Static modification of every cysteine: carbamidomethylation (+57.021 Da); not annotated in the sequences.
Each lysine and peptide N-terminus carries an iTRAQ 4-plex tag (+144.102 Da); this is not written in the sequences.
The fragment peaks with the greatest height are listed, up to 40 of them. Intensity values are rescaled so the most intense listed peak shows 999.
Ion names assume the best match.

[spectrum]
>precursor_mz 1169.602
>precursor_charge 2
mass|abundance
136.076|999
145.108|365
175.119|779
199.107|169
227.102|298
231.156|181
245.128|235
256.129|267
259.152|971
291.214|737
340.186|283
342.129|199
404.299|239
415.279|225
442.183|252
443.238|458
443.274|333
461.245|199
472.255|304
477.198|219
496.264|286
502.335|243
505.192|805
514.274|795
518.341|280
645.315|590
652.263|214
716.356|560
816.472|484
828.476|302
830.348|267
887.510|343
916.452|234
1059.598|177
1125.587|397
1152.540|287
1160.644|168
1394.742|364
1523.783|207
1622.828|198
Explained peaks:
y1 +R: 175.119
y7: 816.472
y8 +A: 887.510
y10 +AT: 1059.598
y11 +T: 1160.644
y13 +SF: 1394.742
y14 +E: 1523.783
b1 +N: 259.152
b3 +PS: 443.238
b4 +A: 514.274
b5 +M: 645.315
b6 +A: 716.356
b4-H2O: 496.264
a1: 231.156
int(PF): 245.128
int(PSA): 256.129
int(PFVQ): 472.255
cleaved tag: 145.108
Peptide call: NPSAMAVESFTATAPFVQIGR
Conf.: 0.99
Close rivals: -
Modified residues: only the fixed ones | Explained intensity: 51% | Cleavages seen: 12 of 20 | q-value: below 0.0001 | Protein: Transmembrane protein 43 (Tmem43, Q9DBS1) | Position in protein: 169-189 | Taxon: Mus musculus | Neutral mass: 2337.189 Da | Order not fixed by the main ion series: P2-S3, S9-F10, A12-T13, P15-G20

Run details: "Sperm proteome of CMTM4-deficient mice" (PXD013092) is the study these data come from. The biological source of the sample is Mus musculus. Peptides were produced with trypsin as the protease. The instrument used was Q Exactive.